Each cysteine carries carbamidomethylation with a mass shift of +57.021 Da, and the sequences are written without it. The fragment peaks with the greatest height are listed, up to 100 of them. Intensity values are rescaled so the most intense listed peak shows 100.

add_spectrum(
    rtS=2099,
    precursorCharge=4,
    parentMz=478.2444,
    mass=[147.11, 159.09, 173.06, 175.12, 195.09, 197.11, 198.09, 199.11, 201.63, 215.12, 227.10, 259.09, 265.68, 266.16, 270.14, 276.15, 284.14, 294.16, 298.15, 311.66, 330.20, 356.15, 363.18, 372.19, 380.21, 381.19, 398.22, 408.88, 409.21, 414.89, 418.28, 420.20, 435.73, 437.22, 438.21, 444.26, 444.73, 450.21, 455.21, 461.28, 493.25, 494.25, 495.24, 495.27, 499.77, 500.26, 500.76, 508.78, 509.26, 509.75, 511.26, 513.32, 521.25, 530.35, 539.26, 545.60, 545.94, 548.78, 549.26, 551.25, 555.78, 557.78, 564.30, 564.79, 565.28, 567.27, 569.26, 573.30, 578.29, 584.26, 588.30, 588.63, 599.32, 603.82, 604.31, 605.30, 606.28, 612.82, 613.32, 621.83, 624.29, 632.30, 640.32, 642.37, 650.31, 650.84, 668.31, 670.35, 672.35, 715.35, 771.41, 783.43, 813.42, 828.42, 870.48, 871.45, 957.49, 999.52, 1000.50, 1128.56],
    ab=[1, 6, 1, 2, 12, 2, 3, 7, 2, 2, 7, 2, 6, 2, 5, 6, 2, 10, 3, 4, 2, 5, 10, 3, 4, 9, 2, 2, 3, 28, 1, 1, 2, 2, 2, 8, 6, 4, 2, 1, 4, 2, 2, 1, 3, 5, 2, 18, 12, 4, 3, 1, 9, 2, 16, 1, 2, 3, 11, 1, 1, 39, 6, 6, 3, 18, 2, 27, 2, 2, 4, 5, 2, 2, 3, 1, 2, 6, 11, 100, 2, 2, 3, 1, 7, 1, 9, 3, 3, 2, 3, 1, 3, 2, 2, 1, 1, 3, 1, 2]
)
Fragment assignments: y(1) = 147.11, imm. W = 159.09, b(2) = 195.09, TP internal = 199.11, PE internal = 227.10, EE internal = 259.09, y(4)++ = 265.68, b(3)-H2O = 276.15, b(5)++ = 284.14, b(3) = 294.16, y(5)++ = 330.20, PEE internal = 356.15, b(4)-H2O = 363.18, b(4) = 381.19, y(10)+++ = 414.89, y(7)++ = 444.26, PEEV internal = 455.21, y(8)-H2O++ = 499.77, y(8)-NH3++ = 500.26, y(8)++ = 508.78, y(4)-NH3 = 513.32, y(4) = 530.35, b(5)-H2O = 549.26, y(9)-H2O++ = 564.30, y(9)-NH3++ = 564.79, b(5) = 567.27, y(9)++ = 573.30, PEEVE internal = 584.26, y(10)-H2O++ = 612.82, y(10)-NH3++ = 613.32, y(10)++ = 621.83, a(6) = 640.32, y(5)-NH3 = 642.37, b(6)-H2O = 650.31, b(6) = 668.31, y(11)++ = 672.35, y(6)-NH3 = 771.41, y(7)-NH3 = 870.48, y(8)-NH3 = 999.52, y(9)-NH3 = 1128.56
Plausible peptides:
1) HGVSWTPEEVEEARRK: 99%
Modified residues: none
Elemental formula: C82H128N26O27
Monoisotopic mass: 1908.9442 Da
Share of listed intensity explained: 64%
From protein: Zinc fingers and homeoboxes protein 1 (ZHX1, Q9UKY1)

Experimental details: Biological source: Homo sapiens. Experimental condition: strain: U2OS; treatment: hydroxyurea; time: 2 h; extract: His10-SUMO-2 conjugate purification (denaturing). Protease used: trypsin. Fragmentation by HCD.